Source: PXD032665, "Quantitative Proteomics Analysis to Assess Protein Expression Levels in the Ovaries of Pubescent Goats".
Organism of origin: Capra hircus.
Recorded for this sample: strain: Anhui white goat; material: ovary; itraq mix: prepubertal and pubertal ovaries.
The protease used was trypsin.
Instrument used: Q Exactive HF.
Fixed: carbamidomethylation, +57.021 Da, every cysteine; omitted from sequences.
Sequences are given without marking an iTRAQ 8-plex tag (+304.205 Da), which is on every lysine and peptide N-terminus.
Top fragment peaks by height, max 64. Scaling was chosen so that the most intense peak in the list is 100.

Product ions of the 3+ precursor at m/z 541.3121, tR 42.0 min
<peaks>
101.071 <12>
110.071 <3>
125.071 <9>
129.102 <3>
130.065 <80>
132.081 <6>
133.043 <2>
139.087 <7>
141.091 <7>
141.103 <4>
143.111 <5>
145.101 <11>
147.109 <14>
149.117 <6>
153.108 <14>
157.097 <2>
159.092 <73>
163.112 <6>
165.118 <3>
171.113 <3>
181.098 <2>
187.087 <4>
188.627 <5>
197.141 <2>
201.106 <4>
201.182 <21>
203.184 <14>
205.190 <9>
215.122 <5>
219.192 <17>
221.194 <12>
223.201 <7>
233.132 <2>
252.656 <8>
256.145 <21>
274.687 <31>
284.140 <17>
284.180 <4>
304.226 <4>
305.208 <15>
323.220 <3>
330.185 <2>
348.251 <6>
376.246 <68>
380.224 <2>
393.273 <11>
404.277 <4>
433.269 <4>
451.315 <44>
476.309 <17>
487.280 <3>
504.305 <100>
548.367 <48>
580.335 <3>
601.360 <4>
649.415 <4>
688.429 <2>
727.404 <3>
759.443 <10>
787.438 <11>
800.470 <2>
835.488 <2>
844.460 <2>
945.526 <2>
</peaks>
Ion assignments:
mz,ion
451.315,y1
548.367,y2
274.687,y2²⁺
649.415,y3
835.488,y4
376.246,b1
504.305,b2
601.360,b3
787.438,b4
487.280,b2-NH3
348.251,a1
476.309,a2
759.443,a4
256.145,PW-CO internal
284.140,PW internal
101.071,imm Q
159.092,imm W
305.208,cleaved tag
Best hit: AQPWWTPK [very high, 99%]
PTMs: only the fixed ones
Chemical formula: C64[13C]14H116N18[15N]2O17
Theoretical neutral mass: 1620.9238 Da
Precursor mass error: -5.7 ppm
Explained intensity: 58%
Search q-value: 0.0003
Protein's organism: Capra hircus
Observed mass: 1620.914 Da
Order not fixed by the main ion series: none